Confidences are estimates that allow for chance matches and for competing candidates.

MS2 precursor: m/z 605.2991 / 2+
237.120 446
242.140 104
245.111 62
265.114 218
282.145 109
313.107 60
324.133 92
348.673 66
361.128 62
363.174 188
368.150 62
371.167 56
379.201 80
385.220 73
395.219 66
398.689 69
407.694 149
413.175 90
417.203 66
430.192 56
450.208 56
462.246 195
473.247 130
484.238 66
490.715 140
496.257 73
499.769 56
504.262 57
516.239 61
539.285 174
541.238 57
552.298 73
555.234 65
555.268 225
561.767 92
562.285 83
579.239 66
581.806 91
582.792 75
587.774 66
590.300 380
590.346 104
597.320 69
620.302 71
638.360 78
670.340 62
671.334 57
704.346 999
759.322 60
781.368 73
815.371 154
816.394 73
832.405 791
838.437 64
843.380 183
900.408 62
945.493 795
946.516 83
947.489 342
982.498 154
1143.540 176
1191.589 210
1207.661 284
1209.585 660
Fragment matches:
- y_3+, 363.17
- y_4+, 462.25
- y_5+, 590.30
- y_6+, 704.35
- y_7+, 832.41
- y_8+, 945.49
- y_8++, 473.25
- b_2+, 265.11
- b_5+, 620.30
- y_7-NH3+, 815.37
- a_2+, 237.12
- QNQ internal, 371.17
Peptide: TYIQNQVMGR (0.50) / TYLQNQVMGR (0.50)

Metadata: The digest was prepared with trypsin.